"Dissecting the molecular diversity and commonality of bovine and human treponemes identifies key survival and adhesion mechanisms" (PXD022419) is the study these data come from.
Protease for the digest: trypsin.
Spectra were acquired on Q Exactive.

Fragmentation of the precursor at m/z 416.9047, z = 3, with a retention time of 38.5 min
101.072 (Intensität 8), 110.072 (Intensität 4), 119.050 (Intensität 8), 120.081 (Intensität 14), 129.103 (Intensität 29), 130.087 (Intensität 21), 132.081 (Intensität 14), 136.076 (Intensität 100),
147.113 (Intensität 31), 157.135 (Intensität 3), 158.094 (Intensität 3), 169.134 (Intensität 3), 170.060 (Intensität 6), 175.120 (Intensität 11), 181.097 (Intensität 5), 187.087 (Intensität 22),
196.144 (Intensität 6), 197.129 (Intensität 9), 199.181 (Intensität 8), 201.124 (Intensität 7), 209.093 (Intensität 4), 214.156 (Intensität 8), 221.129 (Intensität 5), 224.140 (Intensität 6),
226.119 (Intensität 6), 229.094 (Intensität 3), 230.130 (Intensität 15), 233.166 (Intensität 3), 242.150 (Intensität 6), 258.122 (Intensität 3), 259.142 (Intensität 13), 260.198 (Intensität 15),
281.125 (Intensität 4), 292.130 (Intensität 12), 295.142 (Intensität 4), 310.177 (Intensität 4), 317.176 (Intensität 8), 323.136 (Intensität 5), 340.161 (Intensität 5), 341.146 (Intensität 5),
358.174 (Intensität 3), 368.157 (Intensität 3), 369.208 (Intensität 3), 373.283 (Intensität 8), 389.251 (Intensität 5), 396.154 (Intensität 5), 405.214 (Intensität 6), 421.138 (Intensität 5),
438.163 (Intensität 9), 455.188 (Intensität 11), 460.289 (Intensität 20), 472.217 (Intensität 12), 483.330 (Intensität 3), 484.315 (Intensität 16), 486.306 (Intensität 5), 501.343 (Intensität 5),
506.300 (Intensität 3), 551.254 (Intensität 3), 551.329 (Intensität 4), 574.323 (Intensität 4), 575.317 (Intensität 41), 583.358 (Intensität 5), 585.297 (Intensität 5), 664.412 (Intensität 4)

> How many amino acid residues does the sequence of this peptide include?
Length: 10 residues.

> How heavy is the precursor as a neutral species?
Multiplying (m/z − 1.00728) by 3 gives a neutral mass of 1247.692 Da.

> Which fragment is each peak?
  101.072 imm(Q)
  129.103 y1-H2O
  130.087 y1-NH3
  136.076 imm(Y)
  147.113 y1
  229.094 b2
  260.198 y2
  340.161 b3-NH3
  358.174 int(NKD)
  373.283 y3
  389.251 y6(2+)
  405.214 int(IYQ)
  455.188 b4-NH3
  472.217 b4
  483.330 y4-H2O
  484.315 y4-NH3
  501.343 y4
  585.297 b5
  664.412 y5

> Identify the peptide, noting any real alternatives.
NNKDIYQLIK - high

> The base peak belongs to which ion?
The peak at m/z 136.076 is assigned to imm(Y), which represents the immonium ion of tyrosine.

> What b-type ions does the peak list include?
b2, b4 and b5.